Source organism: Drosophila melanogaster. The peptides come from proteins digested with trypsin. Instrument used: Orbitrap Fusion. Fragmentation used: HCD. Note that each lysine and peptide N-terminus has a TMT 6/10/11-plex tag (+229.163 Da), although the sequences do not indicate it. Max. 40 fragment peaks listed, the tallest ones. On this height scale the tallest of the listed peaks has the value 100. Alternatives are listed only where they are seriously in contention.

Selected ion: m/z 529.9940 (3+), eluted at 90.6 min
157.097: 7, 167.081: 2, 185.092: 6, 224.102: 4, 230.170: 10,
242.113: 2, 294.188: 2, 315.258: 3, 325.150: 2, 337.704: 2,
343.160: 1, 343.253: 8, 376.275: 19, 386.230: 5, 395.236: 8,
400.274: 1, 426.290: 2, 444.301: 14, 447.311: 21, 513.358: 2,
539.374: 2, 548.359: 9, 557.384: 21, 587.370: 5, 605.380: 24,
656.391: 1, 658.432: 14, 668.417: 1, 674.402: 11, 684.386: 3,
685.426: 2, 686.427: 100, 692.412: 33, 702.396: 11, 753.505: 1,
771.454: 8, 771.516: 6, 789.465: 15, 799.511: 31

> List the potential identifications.
LTLELPSGTAK (99%)

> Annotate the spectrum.
internal-PS-CO = 157.097 | internal-PS-H2O = 167.081 | internal-PS = 185.092 | internal-PSG-H2O = 224.102 | cleaved tag = 230.170 | internal-PSG = 242.113 | y4-H2O++ = 294.188 | a1+ = 315.258 | y5-H2O++ = 337.704 | internal-PSGT = 343.160 | b1+ = 343.253 | y1+ = 376.275 | y6-H2O++ = 386.230 | y6++ = 395.236 | b2-H2O+ = 426.290 | b2+ = 444.301 | y2+ = 447.311 | b3-H2O+ = 539.374 | y3+ = 548.359 | b3+ = 557.384 | y4-H2O+ = 587.370 | y4+ = 605.380 | a4+ = 658.432 | b4-H2O+ = 668.417 | y5-H2O+ = 674.402 | b4+ = 686.427 | y5+ = 692.412 | y6-H2O+ = 771.454 | a5+ = 771.516 | y6+ = 789.465 | b5+ = 799.511

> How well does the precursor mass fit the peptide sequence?
Calc. m/z 529.9956, error -3.0 ppm.

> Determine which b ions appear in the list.
b1, b2, b3, b4 and b5.

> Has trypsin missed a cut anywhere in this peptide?
Zero missed sites.

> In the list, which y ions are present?
y1, y2, y3, y4, y5 and y6.